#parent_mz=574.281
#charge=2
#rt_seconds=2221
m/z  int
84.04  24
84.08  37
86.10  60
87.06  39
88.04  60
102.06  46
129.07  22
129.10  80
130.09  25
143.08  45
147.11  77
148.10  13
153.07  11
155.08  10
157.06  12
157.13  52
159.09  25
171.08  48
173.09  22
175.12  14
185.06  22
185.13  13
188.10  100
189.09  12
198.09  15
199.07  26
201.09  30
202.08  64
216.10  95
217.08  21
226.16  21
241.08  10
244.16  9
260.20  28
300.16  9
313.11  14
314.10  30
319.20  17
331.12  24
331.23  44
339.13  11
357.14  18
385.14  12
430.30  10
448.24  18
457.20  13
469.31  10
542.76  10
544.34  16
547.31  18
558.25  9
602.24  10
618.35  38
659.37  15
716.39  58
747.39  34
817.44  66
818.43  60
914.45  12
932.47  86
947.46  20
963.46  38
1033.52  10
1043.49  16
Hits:
  NTDTGDNVAIK, 0.99
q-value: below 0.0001; Precursor neutral mass: 1146.547 Da; Order taken from the database: none
Assignments: 147.11 -> y1, 260.20 -> y2, 331.23 -> y3, 430.30 -> y4, 544.34 -> y5, 659.37 -> y6, 716.39 -> y7, 817.44 -> y8, 932.47 -> y9, 1033.52 -> y10, 216.10 -> b2, 331.12 -> b3, 129.10 -> y1-H2O, 130.09 -> y1-NH3, 914.45 -> y9-H2O, 198.09 -> b2-H2O, 199.07 -> b2-NH3, 313.11 -> b3-H2O, 314.10 -> b3-NH3, 87.06 -> a1, 188.10 -> a2, 157.13 -> int. AI-CO, 185.13 -> int. AI, 189.09 -> int. TD-CO, 217.08 -> int. TD, 84.08 -> K-NH3 immonium, 86.10 -> L/I immonium, 88.04 -> D immonium
Probable second peptide in the scan: SNEAEAVETAK (2+), giving 202.08 -> b2, 319.20 -> y3, 448.24 -> y4, 547.31 -> y5, 602.24 -> b6, 618.35 -> y6, 747.39 -> y7

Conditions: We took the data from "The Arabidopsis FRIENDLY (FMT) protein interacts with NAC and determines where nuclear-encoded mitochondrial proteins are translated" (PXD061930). Sample origin: Arabidopsis thaliana. Experimental condition: material: seedlings; time: 8 days growth, 6 h biotin labelling; medium: liquid medium; extract: streptavidin-purified biotinylated proteins, on-bead trypsin digest. Digested with trypsin. Instrument of acquisition: Q Exactive Plus.